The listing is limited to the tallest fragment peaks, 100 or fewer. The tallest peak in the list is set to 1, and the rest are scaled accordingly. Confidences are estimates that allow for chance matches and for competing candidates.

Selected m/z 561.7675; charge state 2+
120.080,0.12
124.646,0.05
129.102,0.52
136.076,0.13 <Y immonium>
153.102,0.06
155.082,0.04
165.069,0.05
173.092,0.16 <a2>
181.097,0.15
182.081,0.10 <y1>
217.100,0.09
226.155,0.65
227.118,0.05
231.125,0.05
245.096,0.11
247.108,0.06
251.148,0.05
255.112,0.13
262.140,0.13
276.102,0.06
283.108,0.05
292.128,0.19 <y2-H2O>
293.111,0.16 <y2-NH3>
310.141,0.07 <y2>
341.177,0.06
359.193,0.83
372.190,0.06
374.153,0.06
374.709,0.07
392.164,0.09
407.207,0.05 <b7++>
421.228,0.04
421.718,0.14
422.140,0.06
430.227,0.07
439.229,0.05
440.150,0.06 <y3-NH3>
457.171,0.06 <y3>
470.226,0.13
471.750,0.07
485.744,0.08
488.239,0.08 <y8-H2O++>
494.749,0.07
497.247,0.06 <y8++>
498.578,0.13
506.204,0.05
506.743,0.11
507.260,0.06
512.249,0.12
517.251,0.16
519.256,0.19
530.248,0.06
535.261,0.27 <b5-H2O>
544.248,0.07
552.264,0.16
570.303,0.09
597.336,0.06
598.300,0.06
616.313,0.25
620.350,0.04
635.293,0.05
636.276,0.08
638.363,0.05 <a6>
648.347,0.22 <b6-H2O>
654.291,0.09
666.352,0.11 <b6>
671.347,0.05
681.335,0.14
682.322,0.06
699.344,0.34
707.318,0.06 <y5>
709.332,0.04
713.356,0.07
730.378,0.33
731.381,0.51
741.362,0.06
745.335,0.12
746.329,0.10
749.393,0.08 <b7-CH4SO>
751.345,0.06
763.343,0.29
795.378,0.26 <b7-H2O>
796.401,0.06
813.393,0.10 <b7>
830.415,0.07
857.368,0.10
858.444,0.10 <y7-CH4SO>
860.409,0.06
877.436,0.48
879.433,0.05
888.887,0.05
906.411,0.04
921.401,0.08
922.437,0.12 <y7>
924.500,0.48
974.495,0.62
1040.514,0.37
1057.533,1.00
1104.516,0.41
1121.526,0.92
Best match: EASKHIM[+15.9949]QY (90%)
Mods: oxidation on M7; Molecular formula: C48H75N13O16S; Monoisotopic mass: 1121.5175 Da; Error: +2.6 ppm; Bonds covered: 6 of 8; Protein match: Unconventional myosin-Ig (MYO1G, B0I1T2); Order not fixed by the main ion series: S3-K4, H5-I6

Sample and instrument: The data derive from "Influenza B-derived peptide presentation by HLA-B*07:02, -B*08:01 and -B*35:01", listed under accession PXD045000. Origin (species): Homo sapiens. Sample details: strain: C1R.B*35:01; material: B-lymphoblastoid cells; genotype: transfected with HLA-B*35:01; treatment: uninfected; extract: HLA class I peptides immunopurified with W6/32 antibody; fraction: pool 1. Digestion protocol: none (no protease). Source instrument: Q Exactive.